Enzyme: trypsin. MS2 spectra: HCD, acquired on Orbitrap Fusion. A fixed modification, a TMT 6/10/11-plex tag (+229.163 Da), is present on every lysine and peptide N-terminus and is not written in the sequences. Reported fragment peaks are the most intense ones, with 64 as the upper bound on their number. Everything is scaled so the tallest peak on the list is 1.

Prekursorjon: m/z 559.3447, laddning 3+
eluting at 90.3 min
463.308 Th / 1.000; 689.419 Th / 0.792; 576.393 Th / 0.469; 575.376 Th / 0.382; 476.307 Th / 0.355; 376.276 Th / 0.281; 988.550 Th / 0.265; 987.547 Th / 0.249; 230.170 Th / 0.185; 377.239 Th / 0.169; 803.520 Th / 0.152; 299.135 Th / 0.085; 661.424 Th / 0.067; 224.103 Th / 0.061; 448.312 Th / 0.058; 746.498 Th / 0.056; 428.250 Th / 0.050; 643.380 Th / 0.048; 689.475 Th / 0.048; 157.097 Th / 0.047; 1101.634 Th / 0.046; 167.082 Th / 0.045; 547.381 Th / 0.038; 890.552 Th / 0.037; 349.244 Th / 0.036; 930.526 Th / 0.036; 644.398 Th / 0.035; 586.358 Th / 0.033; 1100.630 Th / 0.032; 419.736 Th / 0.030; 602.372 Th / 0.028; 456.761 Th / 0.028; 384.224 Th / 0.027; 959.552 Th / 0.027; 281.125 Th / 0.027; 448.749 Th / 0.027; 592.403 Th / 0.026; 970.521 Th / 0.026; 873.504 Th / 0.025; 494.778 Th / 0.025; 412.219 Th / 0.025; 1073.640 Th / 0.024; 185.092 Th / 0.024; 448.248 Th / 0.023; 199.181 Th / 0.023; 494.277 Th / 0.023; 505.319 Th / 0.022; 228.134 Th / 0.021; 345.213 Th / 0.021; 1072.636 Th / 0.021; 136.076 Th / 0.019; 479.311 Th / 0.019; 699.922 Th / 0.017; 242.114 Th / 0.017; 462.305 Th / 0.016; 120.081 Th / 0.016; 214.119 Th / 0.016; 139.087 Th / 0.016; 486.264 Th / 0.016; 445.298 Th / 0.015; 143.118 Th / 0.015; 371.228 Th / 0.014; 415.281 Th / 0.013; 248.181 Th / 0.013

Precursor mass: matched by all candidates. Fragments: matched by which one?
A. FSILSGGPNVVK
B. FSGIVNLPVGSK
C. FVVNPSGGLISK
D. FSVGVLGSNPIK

The answer is FVVNPSGGLISK, option C.

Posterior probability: 0.99
Fragment annotation:
mz,ion
376.28,y1
463.31,y2
576.39,y3
689.48,y4
746.50,y5
803.52,y6
890.55,y7
377.24,b1
476.31,b2
575.38,b3
689.42,b4
873.50,b6
930.53,b7
987.55,b8
1100.63,b9
445.30,y2-H2O
970.52,b8-NH3
349.24,a1
448.31,a2
547.38,a3
661.42,a4
959.55,a8
1072.64,a9
157.10,int(PS-CO)
167.08,int(PS-H2O)
185.09,int(PS)
214.12,int(VN)
224.10,int(PSG-H2O)
228.13,int(GGL)
242.11,int(PSG)
281.13,int(NPS-H2O)
299.14,int(NPS)
371.23,int(GLIS)
412.22,int(PSGGL)
120.08,imm F
230.17,intact tag
988.55,b8 13C
1073.64,a9 13C